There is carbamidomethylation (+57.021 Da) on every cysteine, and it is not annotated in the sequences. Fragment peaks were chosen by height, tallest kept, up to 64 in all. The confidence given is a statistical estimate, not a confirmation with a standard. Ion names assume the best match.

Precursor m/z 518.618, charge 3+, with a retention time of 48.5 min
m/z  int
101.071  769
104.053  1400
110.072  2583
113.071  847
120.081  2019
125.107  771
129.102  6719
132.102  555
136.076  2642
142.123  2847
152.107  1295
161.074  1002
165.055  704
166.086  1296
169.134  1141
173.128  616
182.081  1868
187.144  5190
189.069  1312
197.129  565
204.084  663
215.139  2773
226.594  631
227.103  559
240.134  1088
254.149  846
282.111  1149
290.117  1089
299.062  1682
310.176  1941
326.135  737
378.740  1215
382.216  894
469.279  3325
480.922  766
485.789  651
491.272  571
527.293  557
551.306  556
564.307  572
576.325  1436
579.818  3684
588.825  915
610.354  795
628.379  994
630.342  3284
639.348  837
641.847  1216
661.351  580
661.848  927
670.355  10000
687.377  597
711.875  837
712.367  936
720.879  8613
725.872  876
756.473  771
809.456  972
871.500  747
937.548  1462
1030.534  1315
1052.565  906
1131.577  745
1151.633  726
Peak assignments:
182.081 → y1
310.176 → y2
809.456 → y6
937.548 → y7
469.279 → y7^2
1052.565 → y8
1151.633 → y9
576.325 → y9^2
641.847 → y10^2
670.355 → y11^2
720.879 → y12^2
480.922 → y12^3
215.139 → b2
661.351 → y11-H2O^2
661.848 → y11-NH3^2
711.875 → y12-H2O^2
712.367 → y12-NH3^2
197.129 → b2-H2O
254.149 → b3-H2O
187.144 → a2
161.074 → int GM-CO
189.069 → int GM
290.117 → int TGM
104.053 → imm(M)
136.076 → imm(Y)
Plausible peptides:
1. LTGMVDKRTLEKY (secure, 99%)
Mods: none | Molecular formula: C68H116N18O21S | Theoretical neutral mass: 1552.8283 Da | Share of listed intensity explained: 52% | Cleavages seen: 9 of 12 | Precursor neutral mass: 1552.832 Da

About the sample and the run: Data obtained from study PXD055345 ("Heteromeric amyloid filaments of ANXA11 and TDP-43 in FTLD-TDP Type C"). Organism: Homo sapiens. Sample details: material: prefrontal cortex, sarkosyl-insoluble filament extract; clinical group: FTLD-TDP type C; extract: sarkosyl-insoluble, chymotrypsin digest; fraction: 4. Digestion was done with chymotrypsin. The fragmentation method was HCD, and the measurements were made on Q Exactive Plus.